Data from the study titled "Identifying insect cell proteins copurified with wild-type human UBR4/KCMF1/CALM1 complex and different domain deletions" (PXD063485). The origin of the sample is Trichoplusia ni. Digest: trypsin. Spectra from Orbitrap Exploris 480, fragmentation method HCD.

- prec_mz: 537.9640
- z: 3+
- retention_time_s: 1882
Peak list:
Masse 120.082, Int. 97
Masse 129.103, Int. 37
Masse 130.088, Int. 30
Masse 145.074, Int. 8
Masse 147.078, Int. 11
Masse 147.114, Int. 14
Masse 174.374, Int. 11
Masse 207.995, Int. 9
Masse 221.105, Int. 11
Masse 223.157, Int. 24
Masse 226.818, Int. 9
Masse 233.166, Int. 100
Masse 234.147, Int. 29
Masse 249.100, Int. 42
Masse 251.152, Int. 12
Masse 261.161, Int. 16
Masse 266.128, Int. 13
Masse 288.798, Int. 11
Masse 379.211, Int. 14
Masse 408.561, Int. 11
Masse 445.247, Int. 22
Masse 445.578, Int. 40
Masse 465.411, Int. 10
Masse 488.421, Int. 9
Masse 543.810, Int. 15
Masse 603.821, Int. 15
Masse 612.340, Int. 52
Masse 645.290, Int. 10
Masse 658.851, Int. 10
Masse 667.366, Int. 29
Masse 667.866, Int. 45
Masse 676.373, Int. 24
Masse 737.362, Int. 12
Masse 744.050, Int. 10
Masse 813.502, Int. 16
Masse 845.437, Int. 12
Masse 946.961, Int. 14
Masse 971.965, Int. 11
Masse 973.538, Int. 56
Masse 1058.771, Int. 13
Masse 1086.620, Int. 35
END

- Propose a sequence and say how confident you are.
  FIQHIC[Carbamidomethyl]NVRPLSK
Confidence in the match: 0.99
Other possibilities: none

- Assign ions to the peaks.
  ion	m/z
a(2)	233.166
immonium F	120.082
y(8)	973.538
y(10)^2+	612.340
y(11)-NH3^2+	667.866
y(1)-H2O	129.103
y(9)	1086.620
y(1)-NH3	130.088
y(11)-H2O^2+	667.366
y(2)	234.147
int(HI-CO)	223.157
y(11)^2+	676.373
y(7)	813.502
b(2)	261.161
y(9)^2+	543.810
y(10)-NH3^2+	603.821
y(1)	147.114
int(IQH)	379.211
int(QH)	266.128
int(HI)	251.152
y(10)^3+	408.561